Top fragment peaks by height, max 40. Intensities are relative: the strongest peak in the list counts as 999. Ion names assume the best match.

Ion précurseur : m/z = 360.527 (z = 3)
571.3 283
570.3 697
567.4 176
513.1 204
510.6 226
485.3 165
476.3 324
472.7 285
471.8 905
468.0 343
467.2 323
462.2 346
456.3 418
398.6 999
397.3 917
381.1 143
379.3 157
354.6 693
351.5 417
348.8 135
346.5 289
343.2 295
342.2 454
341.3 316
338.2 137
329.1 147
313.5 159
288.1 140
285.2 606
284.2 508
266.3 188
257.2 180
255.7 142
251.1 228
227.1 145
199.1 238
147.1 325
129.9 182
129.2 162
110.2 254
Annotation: y1+ at 147.1 | y2+ at 284.2 | y3+ at 397.3 | y3++ at 199.1 | y4++ at 255.7 | y5+ at 567.4 | y7++ at 341.3 | y10++ at 471.8 | b2+ at 285.2 | b5+ at 456.3 | b7+ at 570.3 | b10++ at 467.2 | y1-H2O+ at 129.2 | a2+ or b6++ at 257.2 | b3+ or b8++ at 342.2 | y9++ or b9++ at 398.6 | parent-H2O+++ at 354.6 | Imm-H at 110.2 | b7+ M+1 at 571.3
Candidate: HFGGGGGLLHK
Confidence in the match: 0.99
Other candidates: none
Molecular formula: C49H74N16O12
Bond coverage: 9 of 10
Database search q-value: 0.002
Protein match: Nucleolar protein 14 (NOP14, P78316)
Species: Homo sapiens
Neutral mass: 1078.559 Da
Specificity: one end was not made by the enzyme
Order taken from the database: none

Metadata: The biological source of the sample is Homo sapiens. The digesting enzyme was trypsin. MS instrument: LTQ Orbitrap Velos | fragmentation: CID. Expect fragment mass errors of up to 0.5 m/z.